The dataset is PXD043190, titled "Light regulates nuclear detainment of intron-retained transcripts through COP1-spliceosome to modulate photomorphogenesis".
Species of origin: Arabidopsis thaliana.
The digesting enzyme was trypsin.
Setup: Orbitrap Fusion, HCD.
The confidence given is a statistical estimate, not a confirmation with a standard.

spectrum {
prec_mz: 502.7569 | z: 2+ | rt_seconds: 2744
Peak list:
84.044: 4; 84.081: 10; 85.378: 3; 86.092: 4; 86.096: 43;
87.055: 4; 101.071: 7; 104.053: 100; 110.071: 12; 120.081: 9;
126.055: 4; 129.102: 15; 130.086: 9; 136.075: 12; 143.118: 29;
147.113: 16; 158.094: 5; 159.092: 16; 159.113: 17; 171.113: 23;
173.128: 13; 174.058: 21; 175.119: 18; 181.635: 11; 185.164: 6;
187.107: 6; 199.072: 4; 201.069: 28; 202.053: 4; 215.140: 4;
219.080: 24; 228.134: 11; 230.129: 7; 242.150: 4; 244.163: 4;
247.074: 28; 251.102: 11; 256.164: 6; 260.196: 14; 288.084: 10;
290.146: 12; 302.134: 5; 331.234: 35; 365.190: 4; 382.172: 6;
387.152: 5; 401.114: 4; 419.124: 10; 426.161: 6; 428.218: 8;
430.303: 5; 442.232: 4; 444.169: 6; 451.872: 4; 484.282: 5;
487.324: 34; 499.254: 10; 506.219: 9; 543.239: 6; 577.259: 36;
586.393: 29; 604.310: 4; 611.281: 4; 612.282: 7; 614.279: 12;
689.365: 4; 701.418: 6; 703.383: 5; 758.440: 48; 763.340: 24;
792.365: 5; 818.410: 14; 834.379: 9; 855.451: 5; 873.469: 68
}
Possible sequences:
  MDGDVGVALK (confidence 99%)
Elemental formula: C42H73N11O15S | Calculated mass: 1003.5008 Da | Precursor error: -1.6 ppm | Explained intensity: 57% | Bond coverage: 9 of 9 | Protein match: Syntaxin-121 (SYP121, Q9ZSD4) | Residues: 91-100 | Organism: Arabidopsis thaliana | Residues whose order the peaks leave open: none
Fragment annotation: 147.11 = y1; 260.20 = y2; 331.23 = y3; 430.30 = y4; 487.32 = y5; 244.16 = y5^2; 586.39 = y6; 701.42 = y7; 758.44 = y8; 873.47 = y9; 247.07 = b2; 419.12 = b4; 129.10 = y1-18; 130.09 = y1-17; 855.45 = y9-18; 401.11 = b4-18; 219.08 = a2; 143.12 = internal VA-28; 171.11 = internal VA; 228.13 = internal GVA; 256.16 = internal VGV; 288.08 = internal DGD; 387.15 = internal DGDV; 84.08 = immonium K-17; 86.10 = immonium L/I; 104.05 = immonium M